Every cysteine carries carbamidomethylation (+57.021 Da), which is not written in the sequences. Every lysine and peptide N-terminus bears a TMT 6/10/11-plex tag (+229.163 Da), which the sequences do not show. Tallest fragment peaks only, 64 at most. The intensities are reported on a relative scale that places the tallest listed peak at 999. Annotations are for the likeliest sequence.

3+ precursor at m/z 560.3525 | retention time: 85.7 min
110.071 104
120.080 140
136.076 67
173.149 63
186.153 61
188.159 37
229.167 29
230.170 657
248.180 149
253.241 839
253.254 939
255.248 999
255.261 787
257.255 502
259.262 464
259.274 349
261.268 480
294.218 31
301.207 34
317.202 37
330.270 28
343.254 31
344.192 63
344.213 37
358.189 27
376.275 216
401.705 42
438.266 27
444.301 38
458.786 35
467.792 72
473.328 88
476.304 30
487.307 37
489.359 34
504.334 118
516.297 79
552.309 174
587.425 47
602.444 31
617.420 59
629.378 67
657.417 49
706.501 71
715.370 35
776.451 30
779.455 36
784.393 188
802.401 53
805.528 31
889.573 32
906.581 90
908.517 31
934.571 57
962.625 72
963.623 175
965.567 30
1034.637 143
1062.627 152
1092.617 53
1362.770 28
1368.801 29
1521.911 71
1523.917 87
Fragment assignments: y1 +K (376.275) | y2 +Q (504.334) | y3 +I (617.420) | y7 (1092.617) | b1 +K (587.425) | b1++ (294.218) | b3 +FA (805.528) | b4 +E (934.571) | b4++ (467.792) | b5 +Q (1062.627) | y2-NH3 (487.307) | b4-H2O++ (458.786) | a2 (706.501) | a4 (906.581) | a5 (1034.637) | immonium F (120.080) | tag ion (230.170)
Best candidate: KFAEQIQK
Posterior probability: 90%
Other contenders: none
Molecular formula: C69[13C]12H134N15[15N]3O19; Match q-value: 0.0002; Taxon: Mytilus galloprovincialis; Neutral mass: 1678.036 Da

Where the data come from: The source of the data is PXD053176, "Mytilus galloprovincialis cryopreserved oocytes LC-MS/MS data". The sample was obtained from Mytilus galloprovincialis. Experimental condition: material: oocytes; multiplexed conditions: seawater control, DMSO 1.5 M, ethylene glycol 1.5 M, each cryoprotectant with flash freezing or monitored slow freezing; fraction: 7. Proteins were cut into peptides with trypsin. The data come from LTQ Orbitrap Elite.